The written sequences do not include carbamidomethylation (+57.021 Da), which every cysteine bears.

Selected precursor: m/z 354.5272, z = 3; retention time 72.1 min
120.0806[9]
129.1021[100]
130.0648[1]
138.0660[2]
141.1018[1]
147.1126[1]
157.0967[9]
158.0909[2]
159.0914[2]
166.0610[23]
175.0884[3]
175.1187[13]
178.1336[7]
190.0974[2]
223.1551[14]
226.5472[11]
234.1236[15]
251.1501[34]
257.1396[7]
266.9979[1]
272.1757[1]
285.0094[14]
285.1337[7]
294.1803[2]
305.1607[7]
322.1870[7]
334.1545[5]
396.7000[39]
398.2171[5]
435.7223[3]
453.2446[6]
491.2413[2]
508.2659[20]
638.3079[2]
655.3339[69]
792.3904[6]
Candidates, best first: {"GVLHFWFR": "confident"}
PTMs: none | Formula: C54H72N14O9 | Precursor error: -0.8 ppm | Bonds covered: 6 of 7 | Source protein: CRISPR-associated protein, Cmr1 family (Ferpe_1537, H9UDL2) | Residues: 34-41 | Species: Fervidobacterium pennivorans
Fragment ions: 120.08 -> immonium F, 129.10 -> a2, 157.10 -> b2, 158.09 -> y1-NH3, 159.09 -> immonium W, 175.12 -> y1, 223.16 -> int(LH-CO), 251.15 -> int(LH), 257.14 -> int(HF-CO), 285.13 -> int(HF), 305.16 -> y2-NH3, 322.19 -> y2, 334.15 -> int(FW), 396.70 -> y5^2+, 398.22 -> int(LHF), 453.24 -> y6^2+, 491.24 -> y3-NH3, 508.27 -> y3, 638.31 -> y4-NH3, 655.33 -> y4, 792.39 -> y5

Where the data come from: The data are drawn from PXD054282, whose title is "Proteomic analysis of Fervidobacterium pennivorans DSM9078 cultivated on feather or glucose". Species sampled: Fervidobacterium pennivorans DSM 9078. The sample: strain: DSM 9078; genome: CP003260. Proteins were digested with trypsin. The peptides were measured on Orbitrap Exploris 480.